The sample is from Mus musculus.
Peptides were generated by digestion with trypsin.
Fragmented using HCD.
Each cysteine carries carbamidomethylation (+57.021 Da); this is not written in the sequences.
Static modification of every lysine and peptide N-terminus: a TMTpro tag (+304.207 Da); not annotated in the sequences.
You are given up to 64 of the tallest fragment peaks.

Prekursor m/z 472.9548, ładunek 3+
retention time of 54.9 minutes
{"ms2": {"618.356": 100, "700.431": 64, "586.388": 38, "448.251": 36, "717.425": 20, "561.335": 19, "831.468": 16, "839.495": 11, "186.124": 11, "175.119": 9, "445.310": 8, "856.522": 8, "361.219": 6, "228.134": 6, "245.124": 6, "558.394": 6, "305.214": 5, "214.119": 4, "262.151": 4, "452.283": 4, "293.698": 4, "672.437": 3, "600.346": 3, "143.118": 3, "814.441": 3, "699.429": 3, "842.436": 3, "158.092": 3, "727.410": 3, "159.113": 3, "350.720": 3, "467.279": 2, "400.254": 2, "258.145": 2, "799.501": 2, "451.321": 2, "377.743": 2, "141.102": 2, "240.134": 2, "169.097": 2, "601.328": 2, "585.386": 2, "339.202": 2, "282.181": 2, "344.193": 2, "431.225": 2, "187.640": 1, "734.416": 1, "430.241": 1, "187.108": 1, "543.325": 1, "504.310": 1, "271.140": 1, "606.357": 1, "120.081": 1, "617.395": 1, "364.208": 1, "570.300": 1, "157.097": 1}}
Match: PAINVGLSVSR
How sure: 0.99
Other contenders: n/a
PTMs: only the fixed ones
Theoretical neutral mass: 1415.8421 Da
Precursor error: +0.3 ppm
Explained intensity: 91%
Observed mass: 1415.843 Da
Order not fixed by the main ion series: A2-I3
Ions assigned: int VG = 157.097, y1-NH3 = 158.092, int SV-CO = 159.113, int SV-H2O = 169.097, y1 = 175.119, int NV-CO = 186.124, int SV = 187.108, int NV = 214.119, int IN = 228.134, int GLS-H2O = 240.134, y2-NH3 = 245.124, int GLS = 258.145, y2 = 262.151, int NVG = 271.140, cleaved tag = 305.214, y10^3+ = 339.202, y3-NH3 = 344.193, y3 = 361.219, y4-H2O = 430.241, y4-NH3 = 431.225, a2 = 445.310, y4 = 448.251, precursor-NH3^3+ = 467.279, y5-H2O = 543.325, a3 = 558.394, y5 = 561.335, b3 = 586.388, y6-H2O = 600.346, y6-NH3 = 601.328, y6 = 618.356, a4 = 672.437, b4 = 700.431, y7 = 717.425, b5 = 799.501, y8-NH3 = 814.441, y8 = 831.468, b6-NH3 = 839.495, b6 = 856.522